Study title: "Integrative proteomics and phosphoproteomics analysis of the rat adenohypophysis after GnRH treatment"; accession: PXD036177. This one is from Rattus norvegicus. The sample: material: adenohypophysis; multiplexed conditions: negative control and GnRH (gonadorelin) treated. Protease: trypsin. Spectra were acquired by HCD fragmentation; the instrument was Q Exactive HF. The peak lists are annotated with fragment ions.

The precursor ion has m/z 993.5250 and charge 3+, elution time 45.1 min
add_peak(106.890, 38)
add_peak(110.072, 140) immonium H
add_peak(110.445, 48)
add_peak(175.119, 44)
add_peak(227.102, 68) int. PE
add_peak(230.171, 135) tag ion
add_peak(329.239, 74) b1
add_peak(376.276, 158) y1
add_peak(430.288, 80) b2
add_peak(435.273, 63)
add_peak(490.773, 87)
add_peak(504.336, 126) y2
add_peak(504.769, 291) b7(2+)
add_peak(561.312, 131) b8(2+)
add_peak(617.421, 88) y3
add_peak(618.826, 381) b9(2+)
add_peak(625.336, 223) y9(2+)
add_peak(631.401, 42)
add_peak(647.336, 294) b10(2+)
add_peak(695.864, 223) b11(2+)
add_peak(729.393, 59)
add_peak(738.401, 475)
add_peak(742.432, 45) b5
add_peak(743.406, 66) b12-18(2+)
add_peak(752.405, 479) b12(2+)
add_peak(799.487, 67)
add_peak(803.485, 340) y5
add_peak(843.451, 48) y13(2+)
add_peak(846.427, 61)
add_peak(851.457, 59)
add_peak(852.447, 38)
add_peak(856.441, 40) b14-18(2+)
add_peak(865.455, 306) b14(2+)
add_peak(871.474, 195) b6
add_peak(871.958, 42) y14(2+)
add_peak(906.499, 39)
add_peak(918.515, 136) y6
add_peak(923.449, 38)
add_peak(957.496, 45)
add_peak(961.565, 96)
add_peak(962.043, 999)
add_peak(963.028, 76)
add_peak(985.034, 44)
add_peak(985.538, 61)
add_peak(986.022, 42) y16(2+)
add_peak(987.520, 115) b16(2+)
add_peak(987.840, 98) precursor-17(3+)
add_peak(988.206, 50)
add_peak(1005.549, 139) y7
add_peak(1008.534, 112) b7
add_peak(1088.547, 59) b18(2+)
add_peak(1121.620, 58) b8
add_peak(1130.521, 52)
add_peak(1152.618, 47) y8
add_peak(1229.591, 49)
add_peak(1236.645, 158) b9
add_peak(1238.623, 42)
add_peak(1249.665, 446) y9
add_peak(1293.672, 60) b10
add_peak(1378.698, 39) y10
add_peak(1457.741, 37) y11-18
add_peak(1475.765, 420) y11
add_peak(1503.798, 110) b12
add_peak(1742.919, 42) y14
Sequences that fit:
  [TMT6plex]-VTPSQEHLDGPLPEPFSN[Deamidated]GEIQK[TMT6plex], probability 99%
Modified residues: a TMT 6/10/11-plex tag on the N-terminus, deamidation on N18 and a TMT 6/10/11-plex tag on K23
Molecular formula: C127[13C]8H210N30[15N]2O43
Calculated monoisotopic mass: 2977.5439 Da
Precursor mass error: +3.1 ppm
Intensity explained: 70%
Cleavages seen: 19 of 22
Protein match: Na(+)/H(+) exchange regulatory cofactor NHE-RF1 (Nherf1, Q9JJ19)
Position in protein: 241-263
Species: Rattus norvegicus
Observed mass: 2977.553 Da
Order not fixed by the main ion series: P3-Q5, G19-E20